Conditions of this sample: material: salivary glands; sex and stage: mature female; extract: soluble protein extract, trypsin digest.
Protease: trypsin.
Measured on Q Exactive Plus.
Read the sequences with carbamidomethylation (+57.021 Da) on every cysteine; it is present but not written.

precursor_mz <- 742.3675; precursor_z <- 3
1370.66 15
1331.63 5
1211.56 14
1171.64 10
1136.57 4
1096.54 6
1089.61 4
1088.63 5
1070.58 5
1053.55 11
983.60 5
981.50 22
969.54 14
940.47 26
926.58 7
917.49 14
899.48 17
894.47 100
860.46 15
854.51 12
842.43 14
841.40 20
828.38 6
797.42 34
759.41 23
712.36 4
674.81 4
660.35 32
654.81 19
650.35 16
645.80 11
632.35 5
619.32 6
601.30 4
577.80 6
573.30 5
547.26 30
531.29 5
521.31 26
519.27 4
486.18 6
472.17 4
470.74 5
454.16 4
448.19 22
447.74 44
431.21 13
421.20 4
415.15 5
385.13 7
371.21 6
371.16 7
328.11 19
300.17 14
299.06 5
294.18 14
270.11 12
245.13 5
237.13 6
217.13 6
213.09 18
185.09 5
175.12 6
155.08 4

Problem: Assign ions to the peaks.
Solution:
294.18 → y2 +FK
521.31 → y5 +GGL
650.35 → y6 +E
797.42 → y7 +F
894.47 → y8 +P
447.74 → y8²⁺
981.50 → y9 +S
1096.54 → y10 +D
1211.56 → y11 +D
654.81 → y12²⁺ +P
547.26 → b4
660.35 → b5 +I
759.41 → b6 +V
860.46 → b7 +T
917.49 → b8 +G
1331.63 → b12
645.80 → y12-H2O²⁺
674.81 → y13-NH3²⁺
899.48 → b8-H2O
519.27 → a4
632.35 → a5
155.08 → int. GP
185.09 → int. SP
213.09 → int. PD
217.13 → int. PF-CO
237.13 → int. HV
245.13 → int. PF
270.11 → int. GPD
328.11 → int. PDD
371.16 → int. TGPD
385.13 → int. GPDD
415.15 → int. PDDS
601.30 → int. PFEGGL

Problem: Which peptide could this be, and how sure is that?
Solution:
#1 YFHVIVTGPDDSPFEGGLFK (99%)

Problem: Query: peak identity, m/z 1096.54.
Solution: That peak, m/z 1096.54, is y10: the last 10 residues (DSPFEGGLFK), charge 1+.